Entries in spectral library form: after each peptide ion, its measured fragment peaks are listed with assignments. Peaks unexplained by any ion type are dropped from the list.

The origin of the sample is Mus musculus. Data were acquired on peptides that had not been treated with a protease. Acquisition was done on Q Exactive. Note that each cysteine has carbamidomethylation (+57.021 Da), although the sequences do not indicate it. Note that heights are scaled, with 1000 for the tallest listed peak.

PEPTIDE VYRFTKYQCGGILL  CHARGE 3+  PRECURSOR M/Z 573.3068
101.071;93 imm(Q)
120.081;709 imm(F)
132.102;613 y1
133.043;73 imm(C(cam))
136.075;437 imm(Y)
228.134;55 GGI internal
235.143;60 a2
245.185;173 y2
275.079;105 CGG internal
419.239;97 b3
566.310;51 b4
639.363;87 a5
667.352;288 b5
719.378;50 y12-H2O(2+)
795.448;80 b6
1086.568;102 b8
1360.630;237 b11
1445.732;1000 a12
1455.705;141 b12-H2O
1473.727;628 b12
1558.814;299 a13
1568.806;52 b13-H2O
1569.809;61 b13-H2O iso1
1586.797;102 b13
Match probability: 99%